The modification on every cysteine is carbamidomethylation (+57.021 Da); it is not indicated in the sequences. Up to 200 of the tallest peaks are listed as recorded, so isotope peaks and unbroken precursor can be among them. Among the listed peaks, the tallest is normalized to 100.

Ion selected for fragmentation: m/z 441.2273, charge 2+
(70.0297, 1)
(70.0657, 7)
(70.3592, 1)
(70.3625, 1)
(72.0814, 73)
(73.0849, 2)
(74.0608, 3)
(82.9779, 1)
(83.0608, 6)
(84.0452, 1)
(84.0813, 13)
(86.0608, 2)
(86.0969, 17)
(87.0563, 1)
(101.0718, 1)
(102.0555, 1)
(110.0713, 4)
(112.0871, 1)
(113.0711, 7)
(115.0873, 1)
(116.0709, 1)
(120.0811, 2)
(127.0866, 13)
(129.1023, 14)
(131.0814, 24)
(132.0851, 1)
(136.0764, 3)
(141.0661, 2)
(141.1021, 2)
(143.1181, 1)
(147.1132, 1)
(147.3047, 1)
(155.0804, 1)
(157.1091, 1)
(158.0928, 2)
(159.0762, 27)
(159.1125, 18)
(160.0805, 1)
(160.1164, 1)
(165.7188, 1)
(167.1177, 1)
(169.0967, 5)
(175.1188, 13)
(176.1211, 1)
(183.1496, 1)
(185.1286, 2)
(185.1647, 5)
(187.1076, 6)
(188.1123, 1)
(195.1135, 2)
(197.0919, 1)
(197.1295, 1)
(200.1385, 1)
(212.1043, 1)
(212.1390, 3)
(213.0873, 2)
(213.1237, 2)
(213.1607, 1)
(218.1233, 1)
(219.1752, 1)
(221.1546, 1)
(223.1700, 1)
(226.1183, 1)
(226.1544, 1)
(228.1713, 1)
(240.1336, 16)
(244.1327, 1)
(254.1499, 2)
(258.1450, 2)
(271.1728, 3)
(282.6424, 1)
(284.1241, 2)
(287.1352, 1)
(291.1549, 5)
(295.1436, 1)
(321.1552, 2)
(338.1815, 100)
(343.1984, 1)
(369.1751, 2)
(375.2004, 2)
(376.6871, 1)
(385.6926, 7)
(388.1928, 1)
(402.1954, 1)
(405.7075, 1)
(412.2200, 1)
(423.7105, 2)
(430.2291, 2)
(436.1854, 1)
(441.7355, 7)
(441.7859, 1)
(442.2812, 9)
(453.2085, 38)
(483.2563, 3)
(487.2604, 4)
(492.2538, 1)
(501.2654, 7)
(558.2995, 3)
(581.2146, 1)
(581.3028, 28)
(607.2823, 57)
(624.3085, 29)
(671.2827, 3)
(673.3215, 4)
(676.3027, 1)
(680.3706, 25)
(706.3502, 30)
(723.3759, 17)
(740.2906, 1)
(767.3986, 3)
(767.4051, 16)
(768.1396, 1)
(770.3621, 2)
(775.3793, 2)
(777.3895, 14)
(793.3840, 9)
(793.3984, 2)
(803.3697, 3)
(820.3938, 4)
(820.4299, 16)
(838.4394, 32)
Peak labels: 175.1188 y1, 338.1815 y2, 453.2085 y3, 624.3085 y4, 723.3759 y5, 405.7075 y6(2+), 159.0762 b2, 258.1450 b3, 157.1091 y1-18, 158.0928 y1-17, 321.1552 y2-17, 436.1854 y3-17, 607.2823 y4-17, 706.3502 y5-17, 793.3840 y6-17, 141.0661 b2-18, 240.1336 b3-18, 412.2200 b4-17, 131.0814 a2, 159.1125 int. SV-28, 169.0967 int. SV-18, 187.1076 int. SV, 287.1352 int. K[Carbamyl]D, 72.0814 imm(V), 112.0871 imm(R-17), 136.0764 imm(Y), 73.0849 imm(V) isotope, 132.0851 a2 isotope, 160.0805 b2 isotope, 160.1164 int. SV-28 isotope, 176.1211 y1 isotope, 188.1123 int. SV isotope
Best candidate: ASVK[Carbamyl]DYR, 0.90
Elemental formula: C37H60N12O13
Mass error: -0.3 ppm
Observed mass: 880.440 Da

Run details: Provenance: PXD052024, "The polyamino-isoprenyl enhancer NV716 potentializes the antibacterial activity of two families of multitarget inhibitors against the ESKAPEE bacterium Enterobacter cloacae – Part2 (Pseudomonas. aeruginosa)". Biological source: Pseudomonas aeruginosa BWHPSA046. Target proteins of the cyclophostin/cyclipostin analog inhibitor probe CyC32yne were captured from a total lysate of Pseudomonas aeruginosa PAO1 by click-chemistry activity-based protein profiling. Probe-treated lysate was compared with a DMSO control lysate by label-free proteomics. Experimental condition: strain: PAO1; material: total cell lysate; extract: streptavidin enrichment of desthiobiotin-clicked proteins. Proteins were subjected to digestion with trypsin. Instrument | Q Exactive Plus. These are deconvoluted peaks, so an ion of higher charge, the precursor included, can appear at its 1+ m/z.